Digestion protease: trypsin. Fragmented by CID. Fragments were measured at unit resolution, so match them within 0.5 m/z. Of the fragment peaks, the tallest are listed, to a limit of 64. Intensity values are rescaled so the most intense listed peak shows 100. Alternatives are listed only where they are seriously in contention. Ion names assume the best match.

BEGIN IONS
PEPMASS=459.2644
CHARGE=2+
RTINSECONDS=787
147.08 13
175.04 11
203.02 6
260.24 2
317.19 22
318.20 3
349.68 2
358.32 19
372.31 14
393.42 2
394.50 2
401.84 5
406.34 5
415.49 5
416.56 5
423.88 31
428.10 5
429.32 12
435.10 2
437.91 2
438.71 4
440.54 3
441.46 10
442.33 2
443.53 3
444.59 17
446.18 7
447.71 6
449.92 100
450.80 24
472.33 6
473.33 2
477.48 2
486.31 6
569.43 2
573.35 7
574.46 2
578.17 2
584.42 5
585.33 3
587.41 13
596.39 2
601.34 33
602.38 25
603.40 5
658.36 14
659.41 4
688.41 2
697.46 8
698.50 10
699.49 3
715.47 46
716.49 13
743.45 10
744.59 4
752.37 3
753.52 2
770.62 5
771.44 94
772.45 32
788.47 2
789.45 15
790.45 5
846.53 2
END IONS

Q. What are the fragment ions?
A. y_1 147.08, y_2 260.24, y_3 317.19, y_5 602.38, y_6 715.47, y_6++ 358.32, y_7 846.53, y_7++ 423.88, b_2 203.02, b_4 472.33, b_5 601.34, b_6 658.36, b_7 771.44, y_4-NH3 429.32, y_6-H2O 697.46, y_6-NH3 698.50, a_2 175.04, a_5 573.35, a_7 743.45, parent-H2O++ 449.92, b_4 iso1 473.33, y_5 iso1 603.40, b_6 iso1 659.41, y_6-NH3 iso1 699.49, y_6 iso1 716.49, b_7 iso1 772.45

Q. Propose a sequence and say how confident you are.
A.
1. AMIREGLK (99%)

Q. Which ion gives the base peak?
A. m/z: 449.92 | Ion: parent-H2O++ | Description: the whole peptide after loss of water

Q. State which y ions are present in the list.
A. y1, y2, y3, y5, y6 and y7.

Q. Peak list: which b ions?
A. b2, b4, b5, b6 and b7.

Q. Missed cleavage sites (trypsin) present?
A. 1 in total, after R4.